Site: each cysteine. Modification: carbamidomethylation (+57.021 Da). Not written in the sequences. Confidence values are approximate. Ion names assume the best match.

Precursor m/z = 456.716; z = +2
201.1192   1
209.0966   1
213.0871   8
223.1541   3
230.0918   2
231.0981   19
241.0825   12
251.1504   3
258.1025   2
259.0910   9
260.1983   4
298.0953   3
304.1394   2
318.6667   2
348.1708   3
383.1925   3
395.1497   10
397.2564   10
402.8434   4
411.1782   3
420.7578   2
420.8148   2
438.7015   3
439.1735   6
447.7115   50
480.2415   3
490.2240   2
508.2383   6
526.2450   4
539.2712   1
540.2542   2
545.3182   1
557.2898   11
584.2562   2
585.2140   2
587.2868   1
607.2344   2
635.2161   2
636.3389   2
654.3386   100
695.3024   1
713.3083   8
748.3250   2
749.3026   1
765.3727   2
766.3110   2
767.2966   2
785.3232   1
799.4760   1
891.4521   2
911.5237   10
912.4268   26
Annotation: 260.1983 = y2 | 397.2564 = y3 | 557.2898 = y4 | 654.3386 = y5 | 259.0910 = b2 | 766.3110 = b6 | 540.2542 = y4-NH3 | 765.3727 = y6-H2O | 383.1925 = y6-H2O 2+ | 241.0825 = b2-H2O | 635.2161 = b5-H2O | 231.0981 = a2 | 447.7115 = parent-H2O 2+ | 912.4268 = parent | 223.1541 = int(HL-CO) | 251.1504 = int(HL) | 298.0953 = int(CH) | 395.1497 = int(PCH) | 411.1782 = int(CHL)
Top candidate: EEPCHLK - high
Matched intensity: 75%
Backbone bonds with an ion: 5 of 6
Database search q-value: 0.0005
Neutral mass: 911.417 Da
Residues whose order the peaks leave open: none

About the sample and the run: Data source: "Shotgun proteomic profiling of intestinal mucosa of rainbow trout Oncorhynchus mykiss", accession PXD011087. The specimen is from Oncorhynchus mykiss. The sample: material: posterior intestinal mucosa; treatment: mock exposure (sterile tryptic soya broth); time: 3 days post exposure; extract: FASP tryptic digest. Protease used: trypsin. Spectrometer: TripleTOF 5600.